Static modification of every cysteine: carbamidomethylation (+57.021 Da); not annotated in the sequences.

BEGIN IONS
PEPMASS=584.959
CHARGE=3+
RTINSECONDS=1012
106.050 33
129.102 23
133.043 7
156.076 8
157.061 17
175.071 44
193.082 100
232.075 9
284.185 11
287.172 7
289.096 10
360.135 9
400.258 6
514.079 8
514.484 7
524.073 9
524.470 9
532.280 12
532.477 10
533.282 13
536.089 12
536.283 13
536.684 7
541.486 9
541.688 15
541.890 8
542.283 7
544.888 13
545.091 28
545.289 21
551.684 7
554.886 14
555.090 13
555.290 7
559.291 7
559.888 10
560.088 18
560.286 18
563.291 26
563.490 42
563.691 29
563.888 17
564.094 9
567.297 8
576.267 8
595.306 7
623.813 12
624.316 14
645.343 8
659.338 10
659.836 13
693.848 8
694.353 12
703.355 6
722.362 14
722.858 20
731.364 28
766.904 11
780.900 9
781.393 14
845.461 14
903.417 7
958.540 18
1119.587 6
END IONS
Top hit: GTKIKDAMICAGASGVSS [0.99]
Formula: C71H125N21O26S2
Calculated monoisotopic mass: 1751.8546 Da
Intensity explained: 42%
Bonds covered: 10 of 17
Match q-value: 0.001
Source protein: Chymotrypsinogen A (P00766)
Residues: 173-190
Measured neutral mass: 1751.855 Da
Stretches of unproven order: G1-K3, K5-M8, C10-A11, S14-G15
Assigned peaks:
- y1, 106.050
- imm. C(cam), 133.043
- y2-H2O, 175.071
- y2, 193.082
- b3, 287.172
- CAG internal, 289.096
- CAGA internal, 360.135
- b4, 400.258
- b11++, 595.306
- b12++, 623.813
- b12++ isotope, 624.316
- b13++, 659.338
- b13++ isotope, 659.836
- b14-H2O++, 693.848
- b14-H2O++ isotope, 694.353
- b15-H2O++, 722.362
- b15-NH3++, 722.858
- b15++, 731.364
- b16++, 780.900
- b8, 845.461
- b9, 958.540

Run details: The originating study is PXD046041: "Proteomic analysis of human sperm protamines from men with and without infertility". The sample was sourced from Homo sapiens. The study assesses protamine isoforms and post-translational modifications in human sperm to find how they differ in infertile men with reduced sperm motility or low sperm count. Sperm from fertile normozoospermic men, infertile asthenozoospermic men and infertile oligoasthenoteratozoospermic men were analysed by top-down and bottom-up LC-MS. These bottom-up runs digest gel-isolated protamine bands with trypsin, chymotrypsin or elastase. Hypotonic sperm lysis, reduction/alkylation, HCl acid extraction and TCA precipitation of protamines; SDS-PAGE protamine 1/2 bands digested with trypsin, chymotrypsin or elastase; nanoLC C18 30 min gradient, Orbitrap Fusion Lumos data-dependent MS/MS. Conditions of this sample: material: sperm; extract: acid-extracted protamines, gel bands of protamine 1 and 2. The proteins were cleaved with chymotrypsin. Data were collected on Orbitrap Fusion Lumos.